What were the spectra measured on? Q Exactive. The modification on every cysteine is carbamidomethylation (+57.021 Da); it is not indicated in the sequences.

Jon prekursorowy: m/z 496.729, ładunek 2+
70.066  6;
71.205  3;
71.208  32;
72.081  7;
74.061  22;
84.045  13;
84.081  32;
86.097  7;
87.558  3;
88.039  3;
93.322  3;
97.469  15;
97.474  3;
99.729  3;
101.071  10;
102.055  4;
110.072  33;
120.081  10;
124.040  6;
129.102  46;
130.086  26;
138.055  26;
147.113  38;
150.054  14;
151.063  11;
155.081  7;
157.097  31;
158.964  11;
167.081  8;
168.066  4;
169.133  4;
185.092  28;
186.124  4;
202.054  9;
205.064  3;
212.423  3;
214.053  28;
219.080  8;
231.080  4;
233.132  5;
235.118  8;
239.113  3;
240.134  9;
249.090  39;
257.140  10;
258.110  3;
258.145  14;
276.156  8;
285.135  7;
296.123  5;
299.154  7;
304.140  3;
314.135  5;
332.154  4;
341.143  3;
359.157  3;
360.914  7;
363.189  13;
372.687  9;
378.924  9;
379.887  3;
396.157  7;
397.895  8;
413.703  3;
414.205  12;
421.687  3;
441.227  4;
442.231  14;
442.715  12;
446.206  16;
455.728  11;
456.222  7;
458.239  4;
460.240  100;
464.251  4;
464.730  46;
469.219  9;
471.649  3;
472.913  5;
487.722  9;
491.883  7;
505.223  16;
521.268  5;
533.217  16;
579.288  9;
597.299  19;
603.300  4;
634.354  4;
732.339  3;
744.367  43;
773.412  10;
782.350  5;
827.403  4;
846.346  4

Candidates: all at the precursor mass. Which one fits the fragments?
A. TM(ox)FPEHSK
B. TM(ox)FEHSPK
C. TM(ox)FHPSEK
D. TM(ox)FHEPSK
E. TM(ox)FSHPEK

TM(ox)FHPSEK, labeled C. Matching b and y ions: 9 for A, 9 for B, 14 for C, 11 for D and 11 for E.

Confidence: 0.99
Annotated peaks: y1 +K at 147.113, y2 +E at 276.156, y3 +S at 363.189, y4 +P at 460.240, y5 +H at 597.299, y5++ at 299.154, y6 +F at 744.367, y6++ at 372.687, y7++ +M(ox) at 446.206, b2 +TM(ox) at 249.090, b3 +F at 396.157, b4 +H at 533.217, b6++ +PS at 359.157, b7 +E at 846.346, y1-H2O at 129.102, y1-NH3 at 130.086, y2-H2O at 258.145, y4-H2O at 442.231, y5-H2O at 579.288, y7-CH4SO at 827.403, y7-CH4SO++ at 414.205, b2-CH4SO at 185.092, b2-H2O at 231.080, b4-CH4SO at 469.219, b4-H2O++ at 258.110, b7-CH4SO at 782.350, a1 at 74.061, a4 at 505.223, p-CH4SO++ at 464.730, p-H2O++ at 487.722, internal-HP at 235.118, internal-FH-CO at 257.140, internal-FH at 285.135, internal-PSE-H2O at 296.123, internal-PSE at 314.135, imm(P) at 70.066, imm(E-H2O) at 84.045, imm(K-NH3) at 84.081, imm(E) at 102.055, imm(H) at 110.072, imm(F) at 120.081